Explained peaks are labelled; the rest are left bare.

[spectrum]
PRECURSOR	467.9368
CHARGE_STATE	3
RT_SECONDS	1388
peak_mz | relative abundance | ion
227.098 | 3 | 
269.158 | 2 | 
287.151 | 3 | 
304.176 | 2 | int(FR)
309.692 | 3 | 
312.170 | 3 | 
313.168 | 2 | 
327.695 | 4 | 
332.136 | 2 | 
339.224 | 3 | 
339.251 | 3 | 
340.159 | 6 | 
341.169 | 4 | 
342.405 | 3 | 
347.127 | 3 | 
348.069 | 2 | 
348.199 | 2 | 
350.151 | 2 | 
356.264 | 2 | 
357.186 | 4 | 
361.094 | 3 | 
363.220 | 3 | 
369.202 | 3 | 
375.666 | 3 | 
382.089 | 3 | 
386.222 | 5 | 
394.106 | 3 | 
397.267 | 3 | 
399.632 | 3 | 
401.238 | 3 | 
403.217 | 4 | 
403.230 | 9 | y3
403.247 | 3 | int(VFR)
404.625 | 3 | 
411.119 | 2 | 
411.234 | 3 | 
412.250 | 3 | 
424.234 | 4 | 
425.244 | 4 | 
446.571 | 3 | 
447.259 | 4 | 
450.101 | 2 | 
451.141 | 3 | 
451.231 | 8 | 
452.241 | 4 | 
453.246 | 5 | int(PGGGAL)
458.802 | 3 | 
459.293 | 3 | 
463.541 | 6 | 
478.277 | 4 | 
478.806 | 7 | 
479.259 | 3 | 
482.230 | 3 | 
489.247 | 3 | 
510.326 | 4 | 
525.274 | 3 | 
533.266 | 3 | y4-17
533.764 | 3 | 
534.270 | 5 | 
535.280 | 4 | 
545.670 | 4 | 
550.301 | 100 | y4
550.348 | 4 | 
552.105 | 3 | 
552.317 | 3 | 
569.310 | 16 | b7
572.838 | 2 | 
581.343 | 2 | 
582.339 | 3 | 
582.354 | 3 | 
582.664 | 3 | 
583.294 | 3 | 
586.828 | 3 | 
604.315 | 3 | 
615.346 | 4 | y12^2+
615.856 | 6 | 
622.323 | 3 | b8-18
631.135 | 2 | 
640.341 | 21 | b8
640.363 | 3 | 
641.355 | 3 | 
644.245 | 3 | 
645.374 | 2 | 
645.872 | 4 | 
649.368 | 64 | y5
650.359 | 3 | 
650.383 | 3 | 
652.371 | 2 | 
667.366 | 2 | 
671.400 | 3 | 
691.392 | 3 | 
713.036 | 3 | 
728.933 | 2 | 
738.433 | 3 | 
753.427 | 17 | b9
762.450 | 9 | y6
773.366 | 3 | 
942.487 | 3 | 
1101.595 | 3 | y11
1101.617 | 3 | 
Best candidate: ATKPGGGALVFREV
Probability: 0.99
Mass error: +7.8 ppm
Share of listed intensity explained: 48%
Bond coverage: 7 of 13
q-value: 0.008
Organism: Mus musculus

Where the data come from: Taxonomy: Mus musculus. Sample details: material: kidney; extract: endogenous peptide extract. No digest: the peptides were measured without adding a protease. Mass spectrometer used: timsTOF HT.